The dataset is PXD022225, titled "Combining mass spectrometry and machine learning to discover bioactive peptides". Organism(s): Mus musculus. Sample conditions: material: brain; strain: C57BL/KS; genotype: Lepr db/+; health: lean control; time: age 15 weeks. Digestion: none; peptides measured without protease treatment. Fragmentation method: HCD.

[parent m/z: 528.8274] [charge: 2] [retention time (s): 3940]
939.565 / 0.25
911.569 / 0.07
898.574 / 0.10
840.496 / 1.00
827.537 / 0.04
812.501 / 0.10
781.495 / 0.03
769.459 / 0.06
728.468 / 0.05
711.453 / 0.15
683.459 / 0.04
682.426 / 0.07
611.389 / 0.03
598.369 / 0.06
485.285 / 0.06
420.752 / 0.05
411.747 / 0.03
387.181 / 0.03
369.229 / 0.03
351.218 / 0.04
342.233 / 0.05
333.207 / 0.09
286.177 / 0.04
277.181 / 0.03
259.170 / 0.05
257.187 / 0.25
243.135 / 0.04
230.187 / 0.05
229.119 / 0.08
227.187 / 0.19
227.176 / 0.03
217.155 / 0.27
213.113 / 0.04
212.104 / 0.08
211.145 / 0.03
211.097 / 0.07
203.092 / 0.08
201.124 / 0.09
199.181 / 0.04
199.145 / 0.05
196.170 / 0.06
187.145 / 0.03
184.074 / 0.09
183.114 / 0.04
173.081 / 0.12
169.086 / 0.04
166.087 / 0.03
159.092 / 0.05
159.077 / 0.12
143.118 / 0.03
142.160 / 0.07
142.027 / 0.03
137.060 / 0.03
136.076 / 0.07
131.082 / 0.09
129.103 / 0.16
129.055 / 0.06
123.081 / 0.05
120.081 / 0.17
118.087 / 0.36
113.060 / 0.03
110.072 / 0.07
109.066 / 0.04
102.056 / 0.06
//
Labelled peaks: y1+ at 118.087; y2+ at 217.155; y6+ at 728.468; y7+ at 827.537; y8+ at 898.574; b2+ at 159.077; b5+ at 485.285; b6+ at 598.369; b7+ at 711.453; b8+ at 840.496; b8++ at 420.752; b9+ at 939.565; y2-H2O+ at 199.145; b3-H2O+ at 212.104; b8-H2O++ at 411.747; a2+ at 131.082; a7+ at 683.459; a8+ at 812.501; a9+ at 911.569; int IL-CO at 199.181; int EV-CO at 201.124; int IL at 227.176; int EV at 229.119; int LE at 243.135; imm. E at 102.056
Match: ASAVRILEVV, probability 0.99
Mods: none; Calculated monoisotopic mass: 1055.6339 Da; Precursor error: +6.0 ppm; Matched intensity: 57%; Bonds covered: 8 of 9; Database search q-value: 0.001; Species: Mus musculus; Precursor neutral mass: 1055.640 Da